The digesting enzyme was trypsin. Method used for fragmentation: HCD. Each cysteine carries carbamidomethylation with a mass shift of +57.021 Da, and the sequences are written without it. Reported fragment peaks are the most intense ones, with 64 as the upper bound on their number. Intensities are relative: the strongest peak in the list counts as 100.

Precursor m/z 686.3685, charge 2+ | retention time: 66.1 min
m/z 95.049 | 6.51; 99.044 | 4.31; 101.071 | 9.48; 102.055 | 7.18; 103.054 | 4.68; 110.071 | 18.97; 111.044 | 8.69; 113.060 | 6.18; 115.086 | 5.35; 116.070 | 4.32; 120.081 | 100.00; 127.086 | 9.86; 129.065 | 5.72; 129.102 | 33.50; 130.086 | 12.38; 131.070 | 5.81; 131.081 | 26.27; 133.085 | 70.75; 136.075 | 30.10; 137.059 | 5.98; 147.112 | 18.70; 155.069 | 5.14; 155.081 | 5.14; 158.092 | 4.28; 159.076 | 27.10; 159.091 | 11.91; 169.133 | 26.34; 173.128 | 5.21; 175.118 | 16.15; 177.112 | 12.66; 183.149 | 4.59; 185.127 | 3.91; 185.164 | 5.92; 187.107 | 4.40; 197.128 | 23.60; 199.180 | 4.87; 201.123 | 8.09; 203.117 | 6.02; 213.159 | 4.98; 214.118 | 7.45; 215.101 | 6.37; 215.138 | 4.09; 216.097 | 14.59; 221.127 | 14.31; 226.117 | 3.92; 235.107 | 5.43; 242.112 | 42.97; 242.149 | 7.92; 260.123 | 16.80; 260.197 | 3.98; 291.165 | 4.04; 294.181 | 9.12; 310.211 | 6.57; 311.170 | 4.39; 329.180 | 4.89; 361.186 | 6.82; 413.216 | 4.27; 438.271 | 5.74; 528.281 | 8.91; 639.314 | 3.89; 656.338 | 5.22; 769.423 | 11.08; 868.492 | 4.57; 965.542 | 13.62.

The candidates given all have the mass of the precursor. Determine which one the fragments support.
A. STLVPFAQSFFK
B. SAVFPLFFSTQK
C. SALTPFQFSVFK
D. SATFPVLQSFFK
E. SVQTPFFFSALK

SATFPVLQSFFK (D).

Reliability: high, 99%
Peak labels: 101.071 is Q immonium, 120.081 is F immonium, 129.102 is y1-H2O, 130.086 is y1-NH3, 131.081 is a2, 147.112 is y1, 159.076 is b2, 242.112 is b3-H2O, 260.123 is b3, 294.181 is y2, 310.211 is internal PVL, 311.170 is internal LQS-H2O, 329.180 is internal LQS, 438.271 is internal PVLQ, 528.281 is y4, 639.314 is y5-NH3, 656.338 is y5, 769.423 is y6, 868.492 is y7, 965.542 is y8